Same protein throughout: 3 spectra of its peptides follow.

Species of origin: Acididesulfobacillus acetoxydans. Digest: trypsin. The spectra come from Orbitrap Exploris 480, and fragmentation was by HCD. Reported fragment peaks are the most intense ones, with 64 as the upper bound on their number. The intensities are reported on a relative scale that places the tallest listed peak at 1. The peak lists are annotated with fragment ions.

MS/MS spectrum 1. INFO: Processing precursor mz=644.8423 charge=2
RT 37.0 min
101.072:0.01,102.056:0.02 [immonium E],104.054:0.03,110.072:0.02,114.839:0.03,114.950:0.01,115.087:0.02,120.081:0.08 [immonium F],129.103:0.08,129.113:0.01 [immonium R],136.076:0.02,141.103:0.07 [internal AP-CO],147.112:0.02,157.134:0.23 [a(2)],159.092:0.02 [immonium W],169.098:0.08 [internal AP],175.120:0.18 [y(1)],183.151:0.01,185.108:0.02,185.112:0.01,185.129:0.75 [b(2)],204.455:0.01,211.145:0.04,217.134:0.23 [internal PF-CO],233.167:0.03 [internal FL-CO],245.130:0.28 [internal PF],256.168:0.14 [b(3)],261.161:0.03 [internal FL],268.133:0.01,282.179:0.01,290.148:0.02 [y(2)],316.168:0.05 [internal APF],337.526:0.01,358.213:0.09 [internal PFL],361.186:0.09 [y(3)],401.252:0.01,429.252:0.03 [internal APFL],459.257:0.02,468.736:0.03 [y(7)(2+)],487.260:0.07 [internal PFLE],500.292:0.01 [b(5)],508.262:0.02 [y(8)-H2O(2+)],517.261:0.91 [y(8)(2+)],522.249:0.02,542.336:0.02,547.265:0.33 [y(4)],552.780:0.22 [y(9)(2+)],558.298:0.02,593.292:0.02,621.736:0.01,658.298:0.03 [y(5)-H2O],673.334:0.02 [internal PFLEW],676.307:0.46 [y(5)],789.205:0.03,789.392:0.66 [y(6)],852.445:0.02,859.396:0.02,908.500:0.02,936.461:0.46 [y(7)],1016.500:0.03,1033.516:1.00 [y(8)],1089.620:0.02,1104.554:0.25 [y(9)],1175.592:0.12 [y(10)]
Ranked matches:
1) LAAPFLEWADR - 99%

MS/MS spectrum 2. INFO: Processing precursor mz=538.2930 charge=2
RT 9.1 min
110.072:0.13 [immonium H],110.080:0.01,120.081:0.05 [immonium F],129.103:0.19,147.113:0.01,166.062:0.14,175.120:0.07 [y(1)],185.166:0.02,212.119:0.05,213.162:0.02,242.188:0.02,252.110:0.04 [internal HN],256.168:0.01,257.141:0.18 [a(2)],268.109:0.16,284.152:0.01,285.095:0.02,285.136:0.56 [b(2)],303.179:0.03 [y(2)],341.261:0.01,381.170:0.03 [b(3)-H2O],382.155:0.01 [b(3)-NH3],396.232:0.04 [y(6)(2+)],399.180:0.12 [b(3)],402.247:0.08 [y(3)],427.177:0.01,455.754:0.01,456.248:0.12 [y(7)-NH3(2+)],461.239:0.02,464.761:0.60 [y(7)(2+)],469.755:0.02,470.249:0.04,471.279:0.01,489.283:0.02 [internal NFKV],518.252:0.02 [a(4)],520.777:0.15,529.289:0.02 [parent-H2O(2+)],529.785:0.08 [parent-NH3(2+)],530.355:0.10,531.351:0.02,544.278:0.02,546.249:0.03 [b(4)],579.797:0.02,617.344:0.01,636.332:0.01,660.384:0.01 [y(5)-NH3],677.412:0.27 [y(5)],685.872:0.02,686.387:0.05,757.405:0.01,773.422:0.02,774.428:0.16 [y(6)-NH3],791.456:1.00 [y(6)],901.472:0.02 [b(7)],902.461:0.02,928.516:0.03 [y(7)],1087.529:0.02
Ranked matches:
1) FHNFKVQR - 90%

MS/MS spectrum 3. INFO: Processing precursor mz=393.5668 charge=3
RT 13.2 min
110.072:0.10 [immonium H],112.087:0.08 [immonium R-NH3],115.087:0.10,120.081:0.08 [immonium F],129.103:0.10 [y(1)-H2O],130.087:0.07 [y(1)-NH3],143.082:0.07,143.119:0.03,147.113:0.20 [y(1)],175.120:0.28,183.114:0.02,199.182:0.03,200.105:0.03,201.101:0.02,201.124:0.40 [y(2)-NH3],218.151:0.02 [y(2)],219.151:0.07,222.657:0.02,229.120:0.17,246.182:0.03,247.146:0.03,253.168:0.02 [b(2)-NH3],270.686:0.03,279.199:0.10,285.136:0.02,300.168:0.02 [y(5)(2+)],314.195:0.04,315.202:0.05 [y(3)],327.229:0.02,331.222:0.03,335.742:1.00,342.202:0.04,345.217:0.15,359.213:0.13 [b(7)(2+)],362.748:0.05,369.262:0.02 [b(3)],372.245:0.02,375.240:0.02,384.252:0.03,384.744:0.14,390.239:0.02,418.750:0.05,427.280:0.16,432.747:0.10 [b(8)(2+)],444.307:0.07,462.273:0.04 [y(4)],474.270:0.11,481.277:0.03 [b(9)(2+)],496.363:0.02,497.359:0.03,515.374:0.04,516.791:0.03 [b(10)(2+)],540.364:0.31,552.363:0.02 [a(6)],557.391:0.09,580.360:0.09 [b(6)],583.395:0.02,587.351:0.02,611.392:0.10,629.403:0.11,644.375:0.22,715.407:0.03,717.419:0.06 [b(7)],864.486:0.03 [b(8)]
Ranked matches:
1) IRVPGGHFPAK - 99%
Looks chimeric with: AAGLEIGR [z=2] - 143.082 b(2), 175.120 y(1), 200.105 b(3), 474.270 y(4), 587.351 y(5), 644.375 y(6), 715.407 y(7)

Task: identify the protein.
Sulfite reductase (NADPH) (DEACI_4027, A0A8S0WRB9).

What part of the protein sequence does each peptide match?
IRVPGGHFPAK (26-36), FHNFKVQR (196-203), LAAPFLEWADR (245-255).

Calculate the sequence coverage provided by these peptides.
30 of 335 residues, which is 9%.